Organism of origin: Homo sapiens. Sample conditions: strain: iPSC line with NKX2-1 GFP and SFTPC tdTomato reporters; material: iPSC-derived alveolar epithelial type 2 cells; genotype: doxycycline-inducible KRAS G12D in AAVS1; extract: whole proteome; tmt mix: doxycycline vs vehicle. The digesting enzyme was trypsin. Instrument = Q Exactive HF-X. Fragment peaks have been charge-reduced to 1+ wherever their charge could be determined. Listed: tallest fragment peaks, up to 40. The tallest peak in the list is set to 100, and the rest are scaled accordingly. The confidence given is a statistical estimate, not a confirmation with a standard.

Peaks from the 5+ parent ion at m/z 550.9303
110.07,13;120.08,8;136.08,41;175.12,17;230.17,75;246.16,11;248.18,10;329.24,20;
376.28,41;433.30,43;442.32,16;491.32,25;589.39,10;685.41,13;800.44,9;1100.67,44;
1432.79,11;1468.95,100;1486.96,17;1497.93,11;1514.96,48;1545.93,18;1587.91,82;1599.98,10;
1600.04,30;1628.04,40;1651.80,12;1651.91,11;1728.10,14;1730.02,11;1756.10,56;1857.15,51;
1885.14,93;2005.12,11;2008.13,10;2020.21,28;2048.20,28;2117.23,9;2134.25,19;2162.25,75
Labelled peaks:
b10: 1885.14
cleaved tag: 230.17
b12: 2162.25
b9: 1756.10
a10: 1857.15
b7: 1514.96
y2: 433.30
y1: 376.28
immonium Y: 136.08
b8: 1628.04
a8: 1600.04
a11: 2020.21
b11: 2048.20
b1: 329.24
a12: 2134.25
a7: 1486.96
b2: 442.32
a9: 1728.10
b4: 685.41
b7-NH3: 1497.93
y4: 589.39
b5: 800.44
Peptide matches: {"(tmt)-VLQDDK(tmt)K(tmt)LQEYNVGGK(tmt)": "99%"}
PTMs: a TMT 6/10/11-plex tag on the N-terminus, a TMT 6/10/11-plex tag on K6, a TMT 6/10/11-plex tag on K7 and a TMT 6/10/11-plex tag on K16
Elemental formula: C112[13C]16H212N26[15N]4O35
Monoisotopic mass: 2749.6150 Da
Share of listed intensity explained: 65%
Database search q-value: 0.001
Protein: Large proline-rich protein BAG6 (BAG6, P46379)
Location: 65-80
Residues whose order the peaks leave open: Q3-D4, V13-G14